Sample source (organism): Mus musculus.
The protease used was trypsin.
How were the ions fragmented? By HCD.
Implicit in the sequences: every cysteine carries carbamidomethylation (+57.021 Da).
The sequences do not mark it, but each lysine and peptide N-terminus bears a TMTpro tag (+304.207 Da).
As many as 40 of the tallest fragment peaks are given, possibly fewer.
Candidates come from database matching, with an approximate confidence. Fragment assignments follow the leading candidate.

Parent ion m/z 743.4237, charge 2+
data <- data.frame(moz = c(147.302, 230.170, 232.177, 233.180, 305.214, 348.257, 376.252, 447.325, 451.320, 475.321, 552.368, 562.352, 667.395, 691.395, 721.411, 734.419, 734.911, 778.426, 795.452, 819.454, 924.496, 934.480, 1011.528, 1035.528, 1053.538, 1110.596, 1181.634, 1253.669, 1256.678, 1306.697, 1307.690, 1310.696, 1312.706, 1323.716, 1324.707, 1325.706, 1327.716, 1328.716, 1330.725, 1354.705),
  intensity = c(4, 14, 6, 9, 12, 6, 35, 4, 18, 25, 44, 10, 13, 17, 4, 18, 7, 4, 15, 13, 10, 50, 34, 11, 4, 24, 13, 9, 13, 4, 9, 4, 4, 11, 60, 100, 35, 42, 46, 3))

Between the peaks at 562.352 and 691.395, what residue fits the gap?
Spacing 129.043 -> glutamate (E), residue mass 129.043.

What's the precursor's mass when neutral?
It comes to 1484.833 Da, via (m/z − 1.00728) × 2.

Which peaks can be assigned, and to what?
451.320 y1+ +K, 552.368 y2+ +T, 667.395 y3+ +D, 795.452 y4+ +Q, 924.496 y5+ +E, 1011.528 y6+ +S, 1110.596 y7+ +V, 376.252 b1+ +A, 475.321 b2+ +V, 562.352 b3+ +S, 691.395 b4+ +E, 819.454 b5+ +Q, 934.480 b6+ +D, 1035.528 b7+ +T, 778.426 y4-NH3+, 348.257 a1+, 447.325 a2+, 734.419 prec-H2O++, 734.911 prec-NH3++, 305.214 tag ion

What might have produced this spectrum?
AVSEQDTK
ID confidence: high

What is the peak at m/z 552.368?
That's y2+ at m/z 552.368, in other words the last 2 residues (TK), charge 1+.

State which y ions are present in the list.
y1, y2, y3, y4, y5, y6 and y7.

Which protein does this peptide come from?
Tyrosine 3-monooxygenase (Th, P24529), residues 17 to 24; the same sequence is also encoded elsewhere (other genes: 1).

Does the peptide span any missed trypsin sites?
No, none.